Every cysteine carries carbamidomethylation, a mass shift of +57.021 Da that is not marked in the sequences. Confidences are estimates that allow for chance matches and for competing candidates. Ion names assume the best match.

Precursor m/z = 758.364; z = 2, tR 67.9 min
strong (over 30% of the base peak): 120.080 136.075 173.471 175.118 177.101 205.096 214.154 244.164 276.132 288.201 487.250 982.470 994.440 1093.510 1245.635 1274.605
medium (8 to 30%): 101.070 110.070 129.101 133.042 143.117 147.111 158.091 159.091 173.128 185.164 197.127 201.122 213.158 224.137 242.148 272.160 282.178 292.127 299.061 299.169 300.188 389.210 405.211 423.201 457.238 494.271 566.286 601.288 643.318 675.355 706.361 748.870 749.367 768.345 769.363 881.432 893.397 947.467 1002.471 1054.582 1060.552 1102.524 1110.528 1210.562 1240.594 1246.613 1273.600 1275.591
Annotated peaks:
147.111  y1 +K
487.250  y5
601.288  y6 +N
893.397  y8 +YE
994.440  y9 +T
1093.510  y10 +V
1240.594  y11 +F
205.096  b2 +GF
276.132  b3 +A
423.201  b4 +F
129.101  y1-H2O
201.122  y2-NH3
177.101  a2
120.080  imm F
136.075  imm Y
Ranking: {"GFAFVTYENPGDAK": "90%"}
PTMs: none | Molecular formula: C70H98N16O22 | Calculated monoisotopic mass: 1514.7042 Da | Share of listed intensity explained: 32% | Cleavages seen: 8 of 13 | Measured neutral mass: 1514.713 Da | Stretches of unproven order: G1-F2, Y7-E8, P10-A13
Probably mixed in: QLYQTLSDYDIR, charge 2, m/z 757.88; its peaks: y1 175.118, b2 242.148, y2 288.201, b3 405.211, y4 566.286, y6 768.345, y7 881.432, y10 1273.600

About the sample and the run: Biological source: Labeo rohita. Sample details: material: intestine tissue; treatment: vehicle (PBS injection); time: 48 hours post infection. Protein digestion was performed with trypsin. Instrument used: Orbitrap Fusion. Fragmentation used: HCD.